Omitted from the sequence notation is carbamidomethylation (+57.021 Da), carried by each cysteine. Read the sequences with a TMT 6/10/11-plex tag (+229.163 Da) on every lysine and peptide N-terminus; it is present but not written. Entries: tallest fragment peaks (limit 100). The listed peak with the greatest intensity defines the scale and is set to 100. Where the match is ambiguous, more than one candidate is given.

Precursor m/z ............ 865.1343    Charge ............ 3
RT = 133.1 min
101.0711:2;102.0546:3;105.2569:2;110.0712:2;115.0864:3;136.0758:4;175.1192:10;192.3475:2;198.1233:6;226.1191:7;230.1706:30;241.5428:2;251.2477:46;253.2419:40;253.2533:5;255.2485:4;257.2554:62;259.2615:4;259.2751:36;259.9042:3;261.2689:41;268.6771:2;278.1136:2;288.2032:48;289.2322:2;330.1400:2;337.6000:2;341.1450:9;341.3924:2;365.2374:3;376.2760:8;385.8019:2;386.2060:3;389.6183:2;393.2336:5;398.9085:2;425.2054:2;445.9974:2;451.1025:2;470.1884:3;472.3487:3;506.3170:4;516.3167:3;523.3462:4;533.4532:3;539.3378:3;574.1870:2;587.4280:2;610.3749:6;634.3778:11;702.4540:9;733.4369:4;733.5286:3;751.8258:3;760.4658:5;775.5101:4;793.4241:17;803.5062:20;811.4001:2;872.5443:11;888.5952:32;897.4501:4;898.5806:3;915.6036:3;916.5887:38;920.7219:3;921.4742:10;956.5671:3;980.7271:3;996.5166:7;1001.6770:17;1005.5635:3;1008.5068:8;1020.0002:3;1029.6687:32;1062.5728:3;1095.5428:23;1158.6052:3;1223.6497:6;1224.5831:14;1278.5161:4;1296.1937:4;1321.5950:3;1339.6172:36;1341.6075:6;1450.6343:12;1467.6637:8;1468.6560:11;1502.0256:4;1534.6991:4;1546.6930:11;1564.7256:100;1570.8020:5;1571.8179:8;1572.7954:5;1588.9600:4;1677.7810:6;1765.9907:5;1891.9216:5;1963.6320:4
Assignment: KDTLLPQDESSQYNLDLR
Certainty: secure
Modifications: only the fixed ones
Molecular formula: C107[13C]8H187N27[15N]2O38
Error: +0.4 ppm
Share of listed intensity explained: 55%
Backbone bonds with an ion: 15 of 17
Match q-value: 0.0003
Protein match: Lipoxygenase (MGAL_10B028207, A0A8B6H5J0)
Residues: 191-208
Protein's organism: Mytilus galloprovincialis
Order taken from the database: Y13-N14, L15-D16
Labelled peaks: 101.0711: imm(Q), 102.0546: imm(E), 136.0758: imm(Y), 175.1192: y1, 198.1233: internal PQ-CO, 226.1191: internal PQ, 230.1706: cleaved tag, 278.1136: internal YN, 288.2032: y2, 341.1450: internal PQD, 386.2060: y3-NH3, 470.1884: internal PQDE, 516.3167: y4, 587.4280: b1, 702.4540: b2, 775.5101: a3, 793.4241: y6, 803.5062: b3, 888.5952: a4, 898.5806: b4-H2O, 916.5887: b4, 921.4742: y7, 1001.6770: a5, 1008.5068: y8, 1029.6687: b5, 1095.5428: y9, 1224.5831: y10, 1321.5950: y11-H2O, 1339.6172: y11, 1450.6343: y12-NH3, 1467.6637: y12, 1468.6560: y12 13C, 1546.6930: y13-H2O, 1564.7256: y13, 1677.7810: y14, 1891.9216: y16
Looks chimeric with: YLQVVGDDAYK, charge 2, m/z 864.98; its peaks: 376.2760: y1, 506.3170: b2, 539.3378: y2, 610.3749: y3, 634.3778: b3, 897.4501: y6, 996.5166: y7, 1223.6497: y9

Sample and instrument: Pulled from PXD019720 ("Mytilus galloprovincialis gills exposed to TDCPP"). Organism: Mytilus galloprovincialis. Sample details: run type: fraction series; material: gills; mixed conditions: control, solvent control (acetone) and TDCPP 10 µg/L at 7 and 28 days; extract: high pH reversed-phase peptide fraction; fraction: fraction 4. Digestion of the proteins employed trypsin. Acquisition was done on LTQ Orbitrap Elite.